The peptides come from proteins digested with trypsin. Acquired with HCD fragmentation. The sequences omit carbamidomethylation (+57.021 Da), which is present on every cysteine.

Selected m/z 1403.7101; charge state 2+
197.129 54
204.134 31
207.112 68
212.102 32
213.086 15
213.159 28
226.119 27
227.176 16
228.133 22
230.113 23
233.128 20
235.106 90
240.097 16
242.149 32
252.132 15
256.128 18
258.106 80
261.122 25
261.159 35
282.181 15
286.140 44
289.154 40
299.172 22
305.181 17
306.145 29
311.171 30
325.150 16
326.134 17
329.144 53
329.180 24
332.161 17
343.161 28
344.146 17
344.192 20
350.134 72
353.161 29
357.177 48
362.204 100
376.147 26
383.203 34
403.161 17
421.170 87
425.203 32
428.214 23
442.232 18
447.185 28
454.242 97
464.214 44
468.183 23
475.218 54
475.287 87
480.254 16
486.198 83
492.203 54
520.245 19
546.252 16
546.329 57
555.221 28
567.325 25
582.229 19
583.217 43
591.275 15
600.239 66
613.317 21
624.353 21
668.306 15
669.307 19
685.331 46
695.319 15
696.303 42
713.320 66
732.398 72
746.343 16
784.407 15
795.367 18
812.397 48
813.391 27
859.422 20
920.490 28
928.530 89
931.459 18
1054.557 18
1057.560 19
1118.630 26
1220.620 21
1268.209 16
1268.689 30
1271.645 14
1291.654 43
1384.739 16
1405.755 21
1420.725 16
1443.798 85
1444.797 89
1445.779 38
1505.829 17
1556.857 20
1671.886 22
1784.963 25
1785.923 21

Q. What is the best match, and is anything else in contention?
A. AYADAVPSWDNIVIAYEPVWAIGTGK
Assignment confidence: 99%
Could also be: none close

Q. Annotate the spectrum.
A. y2 = 204.134 | y3 = 305.181 | y4 = 362.204 | y5 = 475.287 | y6 = 546.329 | y7 = 732.398 | y9 = 928.530 | y10 = 1057.560 | y11 = 1220.620 | y12 = 1291.654 | b2 = 235.106 | b3 = 306.145 | b4 = 421.170 | b5 = 492.203 | b6 = 591.275 | y4-H2O = 344.192 | b4-H2O = 403.161 | a2 = 207.112 | a5 = 464.214 | AIG internal = 242.149 | ADA internal = 258.106 | DAV internal = 286.140 | IGTG internal = 329.180 | DNI internal = 343.161 | YAD internal = 350.134 | ADAV internal = 357.177 | PVW internal = 383.203 | PVWA internal = 454.242 | PSWD internal = 486.198 | PVWAI internal = 567.325 | PSWDN internal = 600.239 | PSWDNI internal = 713.320

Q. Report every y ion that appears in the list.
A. y2, y3, y4, y5, y6, y7, y9, y10, y11 and y12.

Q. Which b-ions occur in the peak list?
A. b2, b3, b4, b5 and b6.

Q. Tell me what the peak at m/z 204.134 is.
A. You are looking at y2 at m/z 204.134, which corresponds to the last 2 residues (GK), charge 1+.